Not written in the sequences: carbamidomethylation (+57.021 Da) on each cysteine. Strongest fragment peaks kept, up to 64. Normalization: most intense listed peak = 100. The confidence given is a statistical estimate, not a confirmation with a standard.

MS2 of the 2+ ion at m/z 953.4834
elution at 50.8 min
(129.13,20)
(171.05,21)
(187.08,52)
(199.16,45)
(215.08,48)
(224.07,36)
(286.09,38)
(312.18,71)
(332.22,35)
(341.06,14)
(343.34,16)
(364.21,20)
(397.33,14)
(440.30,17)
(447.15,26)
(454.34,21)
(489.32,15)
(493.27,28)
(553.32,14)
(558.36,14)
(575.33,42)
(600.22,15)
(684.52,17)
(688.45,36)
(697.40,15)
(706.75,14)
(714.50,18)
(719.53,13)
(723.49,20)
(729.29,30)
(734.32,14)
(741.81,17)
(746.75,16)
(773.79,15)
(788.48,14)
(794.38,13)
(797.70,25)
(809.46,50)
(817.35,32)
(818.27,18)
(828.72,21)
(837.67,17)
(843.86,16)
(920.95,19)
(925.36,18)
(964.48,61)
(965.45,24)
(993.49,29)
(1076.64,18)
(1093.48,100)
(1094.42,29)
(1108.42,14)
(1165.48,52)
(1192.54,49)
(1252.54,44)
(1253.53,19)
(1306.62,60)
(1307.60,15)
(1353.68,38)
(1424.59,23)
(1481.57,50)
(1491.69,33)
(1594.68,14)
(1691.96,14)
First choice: VVIIGATSGDTGSAAIEGCK
Probability: 99%
Calculated mass: 1904.9513 Da
Precursor mass error: +0.5 ppm
Intensity explained: 35%
Peak labels:
312.18 → b3
1165.48 → y12
1481.57 → y16
199.16 → b2
1252.54 → y13
1353.68 → y14
817.35 → y8-H2O
993.49 → y10
493.27 → y4
1424.59 → y15
454.34 → a5
171.05 → a2
129.13 → y1-H2O
723.49 → b8-H2O
364.21 → y3
1253.53 → y13+i
818.27 → y8-H2O+i
741.81 → y16²⁺
1594.68 → y17
397.33 → a4
1108.42 → y11
553.32 → b6

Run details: The protease here was trypsin. How were the spectra acquired? On Orbitrap Fusion, using HCD. Expect fragment mass errors of up to 0.5 m/z.